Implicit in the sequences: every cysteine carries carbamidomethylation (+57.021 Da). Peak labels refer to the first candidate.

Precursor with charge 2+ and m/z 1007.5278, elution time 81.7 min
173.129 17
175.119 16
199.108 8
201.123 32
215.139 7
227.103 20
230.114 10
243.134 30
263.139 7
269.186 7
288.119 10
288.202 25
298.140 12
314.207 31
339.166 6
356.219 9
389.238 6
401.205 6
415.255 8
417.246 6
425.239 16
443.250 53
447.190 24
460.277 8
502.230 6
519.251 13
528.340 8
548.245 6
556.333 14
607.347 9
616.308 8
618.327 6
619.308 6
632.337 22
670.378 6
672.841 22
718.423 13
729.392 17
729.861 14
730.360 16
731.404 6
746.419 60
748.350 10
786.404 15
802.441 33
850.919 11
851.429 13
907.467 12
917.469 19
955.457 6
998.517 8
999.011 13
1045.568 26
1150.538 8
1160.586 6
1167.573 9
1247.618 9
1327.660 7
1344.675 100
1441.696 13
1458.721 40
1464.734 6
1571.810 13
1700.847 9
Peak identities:
| m/z | ion |
|---|---|
| 1344.675 | y12 |
| 443.250 | b4 |
| 1458.721 | y13 |
| 802.441 | y7 |
| 201.123 | b2 |
| 314.207 | b3 |
| 243.134 | internal-IE |
| 1045.568 | y9 |
| 288.202 | y2 |
| 632.337 | y5 |
| 672.841 | y12 2+ |
| 917.469 | y8 |
| 173.129 | a2 |
| 175.119 | y1 |
| 425.239 | b4-H2O |
| 730.360 | y13 2+ 13C |
| 786.404 | y14 2+ |
| 556.333 | b5 |
| 729.861 | y13 2+ |
| 999.011 | parent-NH3 2+ |
| 1571.810 | y14 |
| 1441.696 | y13-NH3 |
| 907.467 | y16 2+ |
| 850.919 | y15 2+ |
| 1247.618 | y11 |
| 356.219 | internal-LIE |
| 1700.847 | y15 |
| 528.340 | a5 |
| 998.517 | parent-H2O 2+ |
| 415.255 | a4 |
| 1327.660 | y12-NH3 |
| 215.139 | internal-IE-CO |
| 670.378 | b6 |
| 731.404 | y6 |
| 1160.586 | y10 |
| 417.246 | y3 |
Peptide candidates: {"SLIELNPSDKDAVSQEIR": "high"}
Modifications: none
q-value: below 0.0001
Protein match: Uncharacterized protein (NEMVEDRAFT_v1g223229, A7T734)
Residues: 568-585
Species: Nematostella vectensis
Stretches of unproven order: S1-L2, S14-Q15

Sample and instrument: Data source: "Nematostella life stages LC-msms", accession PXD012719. Organism(s): Nematostella vectensis. Digestion enzyme: trypsin. Recorded with HCD fragmentation (instrument: Q Exactive).